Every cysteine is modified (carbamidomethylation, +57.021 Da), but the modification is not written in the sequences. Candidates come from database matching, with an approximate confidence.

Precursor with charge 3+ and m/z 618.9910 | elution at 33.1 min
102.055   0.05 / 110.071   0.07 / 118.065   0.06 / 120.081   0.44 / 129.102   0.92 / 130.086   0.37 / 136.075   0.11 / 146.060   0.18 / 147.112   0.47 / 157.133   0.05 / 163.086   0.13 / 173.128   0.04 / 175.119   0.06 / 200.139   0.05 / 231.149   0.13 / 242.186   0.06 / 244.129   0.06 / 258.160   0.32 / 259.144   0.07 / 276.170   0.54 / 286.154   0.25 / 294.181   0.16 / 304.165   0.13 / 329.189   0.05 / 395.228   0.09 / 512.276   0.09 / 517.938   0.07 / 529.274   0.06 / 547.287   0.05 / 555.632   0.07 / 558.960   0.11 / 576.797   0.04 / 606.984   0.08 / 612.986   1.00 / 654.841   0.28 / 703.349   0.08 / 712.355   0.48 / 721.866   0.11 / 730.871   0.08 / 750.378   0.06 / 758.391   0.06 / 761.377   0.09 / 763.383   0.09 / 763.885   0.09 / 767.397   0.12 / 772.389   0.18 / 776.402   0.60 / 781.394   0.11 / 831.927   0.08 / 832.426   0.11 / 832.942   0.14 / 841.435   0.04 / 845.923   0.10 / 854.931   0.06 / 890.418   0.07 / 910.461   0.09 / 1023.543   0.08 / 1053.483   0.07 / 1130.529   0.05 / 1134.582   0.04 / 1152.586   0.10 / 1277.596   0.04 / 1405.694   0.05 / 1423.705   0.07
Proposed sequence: W(kyn)LKDGVELTREETFK (high, 90%)
Theoretical neutral mass: 1853.9523 Da
Error: -0.6 ppm
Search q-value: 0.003
Source protein: Myosin-binding protein C, cardiac-type (MYBPC3, Q14896)
Species: Homo sapiens
Observed mass: 1853.951 Da
Identified fragments: 102.06 imm. E; 120.08 imm. F; 129.10 y1-18; 130.09 y1-17; 147.11 y1; 163.09 a1; 242.19 internal LK; 244.13 internal KD; 276.17 a2; 286.15 b2-18; 294.18 y2; 304.17 b2; 395.23 y3; 512.28 y8(2+); 517.94 y13(3+); 529.27 b4-18; 547.29 b4; 555.63 y14(3+); 576.80 y9(2+); 612.99 p-18(3+); 654.84 y11(2+); 703.35 y12-18(2+); 712.36 y12(2+); 721.87 b12-18(2+); 730.87 b12(2+); 767.40 y13-18(2+); 772.39 b13-18(2+); 776.40 y13(2+); 781.39 b13(2+); 832.43 b7; 832.94 y14(2+); 845.92 b14-18(2+); 854.93 b14(2+); 910.46 y7; 1023.54 y8; 1134.58 y9-18; 1152.59 y9; 1405.69 y12-18; 1423.71 y12

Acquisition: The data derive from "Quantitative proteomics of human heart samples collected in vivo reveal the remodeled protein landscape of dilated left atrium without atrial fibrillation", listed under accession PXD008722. Source organism: Homo sapiens. Cleaved with trypsin. Fragmentation: HCD; instrument: Q Exactive.